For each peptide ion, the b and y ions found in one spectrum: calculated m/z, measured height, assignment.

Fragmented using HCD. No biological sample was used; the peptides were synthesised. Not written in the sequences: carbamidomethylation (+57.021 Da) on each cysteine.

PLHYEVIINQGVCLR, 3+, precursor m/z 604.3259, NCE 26
mz[175.1190]=70 y1,mz[274.1547]=10 y4++,mz[288.2030]=40 y2,mz[320.6581]=20 b5++,mz[348.2030]=40 b3,
mz[366.6947]=30 y6++,mz[370.1923]=100 b6++,mz[423.7162]=90 y7++,mz[426.7343]=130 b7++,mz[448.2337]=310 y3,
mz[480.2582]=50 y8++,mz[483.2764]=50 b8++,mz[511.2664]=30 b4,mz[540.2979]=70 b9++,mz[547.3021]=150 y4,
mz[604.3235]=1000 y5,mz[632.8379]=50 b11++,mz[640.3090]=140 b5,mz[732.3821]=290 y6,mz[739.3774]=620 b6,
mz[846.4250]=460 y7,mz[852.4614]=790 b7,mz[959.5091]=100 y8,mz[965.5455]=180 b8,mz[1079.5884]=60 b9,
mz[1264.6685]=10 b11

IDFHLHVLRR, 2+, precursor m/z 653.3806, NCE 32
mz[175.1190]=230 y1,mz[331.2201]=10 y2,mz[397.2614]=20 y6++,mz[444.3041]=10 y3,mz[465.7909]=60 y7++,
mz[513.2456]=70 b4,mz[539.3251]=1000 y8++,mz[543.3726]=20 y4,mz[596.8385]=50 y9++,mz[626.3297]=60 b5,
mz[680.4315]=60 y5,mz[763.3886]=30 b6,mz[793.5155]=30 y6,mz[862.4570]=40 b7,mz[975.5411]=20 b8,
mz[1131.6422]=80 b9

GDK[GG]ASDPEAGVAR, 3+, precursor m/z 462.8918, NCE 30
mz[173.0557]=30 b2,mz[175.1190]=100 y1,mz[237.1452]=30 y5++,mz[246.1561]=70 y2,mz[344.6485]=30 b6++,
mz[345.2245]=90 y3,mz[350.1928]=370 y7++,mz[393.1748]=40 b7++,mz[402.2459]=680 y4,mz[415.1936]=140 b3,
mz[457.6961]=20 b8++,mz[473.2831]=1000 y5,mz[486.2307]=130 b4,mz[573.2627]=50 b5,mz[602.3256]=270 y6,
mz[688.2897]=330 b6,mz[699.3784]=160 y7,mz[785.3424]=20 b7,mz[814.4053]=10 y8,mz[901.4374]=10 y9,
mz[914.3850]=70 b8

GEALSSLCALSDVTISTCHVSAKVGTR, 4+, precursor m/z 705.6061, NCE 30
mz[175.1190]=50 y1,mz[187.0713]=510 b2,mz[258.1085]=680 b3,mz[333.1881]=70 y3,mz[371.1925]=100 b4,
mz[372.1977]=10 y10+++,mz[432.2565]=50 y4,mz[434.8910]=20 y12+++,mz[458.2245]=70 b5,mz[472.5856]=10 y13+++,
mz[477.7776]=20 y9++,mz[506.2682]=40 y14+++,mz[539.2910]=20 y15+++,mz[545.2566]=50 b6,mz[557.7929]=70 y10++,
mz[560.3515]=20 y5,mz[606.6440]=10 y17+++,mz[608.3168]=120 y11++,mz[631.3886]=50 y6,mz[651.8328]=610 y12++,
mz[658.3406]=40 b7,mz[708.3748]=400 y13++,mz[718.4206]=160 y7,mz[721.3613]=170 y20+++,mz[758.8987]=770 y14++,
mz[759.0560]=60 y21+++,mz[808.4329]=230 y15++,mz[817.0773]=50 y23+++,mz[817.4890]=60 y8,mz[818.3713]=20 b8,
mz[865.9464]=330 y16++,mz[889.4084]=50 b9,mz[909.4623]=1000 y17++,mz[954.5479]=60 y9,mz[966.0044]=430 y18++,
mz[1001.5229]=460 y19++,mz[1081.5382]=250 y20++,mz[1114.5786]=50 y10,mz[1204.5514]=50 b12,mz[1215.6262]=20 y11,
mz[1302.6583]=90 y12

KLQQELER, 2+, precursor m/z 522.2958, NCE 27
mz[175.1190]=667 y1,mz[674.3468]=333 y5,mz[802.4053]=1000 y6,mz[915.4894]=1000 y7

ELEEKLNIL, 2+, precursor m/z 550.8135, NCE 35
mz[132.1019]=1000 y1,mz[243.1339]=414 b2,mz[245.1860]=303 y2,mz[372.1765]=91 b3,mz[600.4079]=232 y5,
mz[729.4505]=212 y6,mz[742.3981]=192 b6,mz[856.4411]=354 b7,mz[858.4931]=283 y7,mz[969.5251]=81 b8

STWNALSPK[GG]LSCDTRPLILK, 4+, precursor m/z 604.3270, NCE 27
mz[147.1128]=90 y1,mz[189.0870]=310 b2,mz[260.1969]=50 y2,mz[420.7869]=360 y7++,mz[519.9642]=30 y12+++,
mz[552.3151]=1000 y13+++,mz[558.3157]=40 y9++,mz[560.2463]=80 b5,mz[581.3258]=450 y14+++,mz[601.8317]=170 y10++,
mz[619.0205]=90 y15+++,mz[642.6995]=110 y16+++,mz[658.3738]=240 y11++,mz[673.3304]=40 b6,mz[680.7139]=160 y17+++,
mz[742.7403]=560 y18+++,mz[760.3624]=30 b7,mz[776.4229]=30 y19+++,mz[779.4427]=80 y12++,mz[827.9691]=610 y13++,
mz[871.4851]=480 y14++,mz[928.0271]=180 y15++,mz[963.5457]=210 y16++,mz[1020.5671]=100 y17++

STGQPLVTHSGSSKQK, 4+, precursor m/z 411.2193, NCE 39
mz[147.1128]=473 y1,mz[189.0870]=882 b2,mz[275.1714]=333 y2,mz[286.8191]=65 y8+++,mz[374.1670]=247 b4,
mz[403.2664]=118 y3,mz[429.7250]=516 y8++,mz[461.2431]=65 b9++,mz[480.2489]=323 y9++,mz[499.2548]=118 b15+++,
mz[529.7831]=215 y10++,mz[577.3304]=151 y5,mz[586.3251]=97 y11++,mz[634.3519]=473 y6,mz[721.3839]=1000 y7,
mz[858.4428]=409 y8,mz[959.4905]=333 y9,mz[1058.5588]=151 y10

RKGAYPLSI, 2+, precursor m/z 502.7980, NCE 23
mz[132.1019]=80 y1,mz[219.1339]=580 y2,mz[332.2180]=10 y3,mz[337.1927]=140 b6++,mz[393.7347]=850 b7++,
mz[413.2619]=30 b4,mz[429.2708]=250 y4,mz[437.2507]=1000 b8++,mz[576.3253]=360 b5,mz[592.3341]=20 y5,
mz[673.3780]=20 b6,mz[786.4621]=630 b7,mz[873.4941]=110 b8

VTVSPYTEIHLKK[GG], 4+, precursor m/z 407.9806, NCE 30
mz[131.0815]=500 y1++,mz[201.1234]=1000 b2,mz[261.1557]=350 y1,mz[300.1918]=70 b3,mz[320.2005]=310 y4++,
mz[376.7425]=270 y5++,mz[387.2238]=310 b4,mz[389.2507]=400 y2,mz[414.8995]=80 y9+++,mz[441.2638]=110 y6++,
mz[484.2766]=240 b5,mz[491.7876]=800 y7++,mz[502.3347]=420 y3,mz[573.3193]=160 y8++,mz[621.8457]=200 y9++,
mz[639.3937]=590 y4,mz[647.3399]=100 b6,mz[665.3617]=140 y10++,mz[752.4777]=240 y5,mz[881.5203]=80 y6,
mz[982.5680]=140 y7,mz[1145.6313]=30 y8

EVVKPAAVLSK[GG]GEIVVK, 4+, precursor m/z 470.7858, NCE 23
mz[147.1128]=90 y1,mz[173.1284]=20 y3++,mz[229.1183]=30 b2,mz[246.1812]=60 y2,mz[345.2496]=90 y3,
mz[362.8888]=120 y9+++,mz[395.9116]=80 y10+++,mz[443.7715]=120 y7++,mz[458.3337]=90 y4,mz[475.6206]=60 y13+++,
mz[487.2875]=660 y8++,mz[518.3189]=130 y14+++,mz[543.8295]=1000 y9++,mz[551.3417]=140 y15+++,mz[584.3645]=50 y16+++,
mz[587.3763]=30 y5,mz[593.3637]=180 y10++,mz[628.8823]=80 y11++,mz[644.3978]=200 y6,mz[695.4086]=50 b7,
mz[712.9272]=170 y13++,mz[794.4771]=30 b8,mz[886.5356]=20 y7,mz[973.5677]=40 y8

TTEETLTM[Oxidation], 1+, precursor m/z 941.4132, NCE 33
mz[166.0532]=370 y1,mz[203.1026]=250 b2,mz[267.1009]=1000 y2,mz[332.1452]=130 b3,mz[380.1850]=180 y3,
mz[461.1878]=280 b4,mz[562.2355]=170 b5

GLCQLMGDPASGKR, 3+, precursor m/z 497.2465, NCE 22
mz[171.1128]=180 b2,mz[175.1190]=22 y1,mz[308.1823]=416 y6++,mz[331.1435]=191 b3,mz[360.2354]=11 y3,
mz[365.6957]=34 y7++,mz[394.2065]=247 y8++,mz[447.2674]=45 y4,mz[459.2020]=56 b4,mz[459.7267]=584 y9++,
mz[516.2687]=483 y10++,mz[518.3045]=22 y5,mz[572.2861]=191 b5,mz[580.2980]=461 y11++,mz[615.3573]=169 y6,
mz[660.3134]=1000 y12++,mz[703.3266]=34 b6,mz[787.4057]=56 y8,mz[875.3750]=22 b8,mz[918.4462]=34 y9

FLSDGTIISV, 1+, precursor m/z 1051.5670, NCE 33
mz[205.1183]=174 y2,mz[261.1598]=1000 b2,mz[318.2024]=65 y3,mz[348.1918]=370 b3,mz[463.2187]=391 b4,
mz[520.2402]=152 b5,mz[621.2878]=652 b6,mz[734.3719]=261 b7,mz[847.4560]=43 b8